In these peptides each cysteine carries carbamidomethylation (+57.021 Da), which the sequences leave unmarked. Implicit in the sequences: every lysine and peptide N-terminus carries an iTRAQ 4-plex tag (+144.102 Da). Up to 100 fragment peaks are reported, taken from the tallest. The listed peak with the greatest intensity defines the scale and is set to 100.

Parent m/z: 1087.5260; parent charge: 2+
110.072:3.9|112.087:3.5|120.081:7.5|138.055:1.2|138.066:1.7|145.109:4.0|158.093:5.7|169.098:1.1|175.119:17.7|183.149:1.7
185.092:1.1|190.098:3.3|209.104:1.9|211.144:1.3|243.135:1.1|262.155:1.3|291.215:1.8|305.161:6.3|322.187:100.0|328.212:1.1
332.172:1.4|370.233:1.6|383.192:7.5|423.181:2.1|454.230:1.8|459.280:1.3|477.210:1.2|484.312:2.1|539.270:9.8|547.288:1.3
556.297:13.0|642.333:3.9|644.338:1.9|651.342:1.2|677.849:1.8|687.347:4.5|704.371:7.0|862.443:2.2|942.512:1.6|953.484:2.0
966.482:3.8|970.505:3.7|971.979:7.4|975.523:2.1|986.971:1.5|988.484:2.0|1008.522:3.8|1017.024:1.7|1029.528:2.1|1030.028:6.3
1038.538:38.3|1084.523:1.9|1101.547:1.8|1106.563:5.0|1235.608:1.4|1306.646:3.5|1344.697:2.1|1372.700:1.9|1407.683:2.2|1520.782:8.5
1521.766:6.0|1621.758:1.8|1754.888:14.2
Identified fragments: 322.187 = y2, 1038.538 = prec-H3PO4²⁺, 175.119 = y1, 1754.888 = b16-H3PO4, 556.297 = b4-H3PO4, 1520.782 = y14, 120.081 = imm(F), 383.192 = internal PLGD, 704.371 = y6, 305.161 = y2-NH3, 158.093 = y1-NH3, 1106.563 = y10, 687.347 = y6-NH3, 145.109 = whole tag, 970.505 = b8-H3PO4, 112.087 = imm(R-NH3), 1306.646 = y12, 1407.683 = y13, 862.443 = y8, 975.523 = y9, 1372.700 = b12-H3PO4, 1101.547 = b9-H3PO4, 183.149 = internal PL-CO, 370.233 = b2-H3PO4, 1235.608 = y11, 211.144 = internal PL, 477.210 = y4-NH3, 651.342 = b11-H3PO4²⁺, 169.098 = internal AP
Suggested sequence: S(ph)RADLTAEMISAPLGDFR
Conf.: confident, 99%
Chemical formula: C87[13C]3H149N25[15N]O32PS
Monoisotopic mass: 2173.0361 Da
Precursor error: +0.6 ppm
Matched intensity: 75%
Backbone bonds with an ion: 10 of 17
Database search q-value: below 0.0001
Protein: Cdc42 effector protein 4 (Cdc42ep4, Q9JM96)
Residues: 18-35
Organism: Mus musculus

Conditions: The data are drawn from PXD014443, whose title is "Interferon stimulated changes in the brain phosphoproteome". The sample under study is from Mus musculus. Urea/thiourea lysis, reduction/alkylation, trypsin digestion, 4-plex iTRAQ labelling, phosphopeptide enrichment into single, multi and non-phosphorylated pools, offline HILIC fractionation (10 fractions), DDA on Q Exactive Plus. Recorded for this sample: material: primary astrocytes; extract: singly phosphorylated peptides; fraction: 2. Digested with trypsin.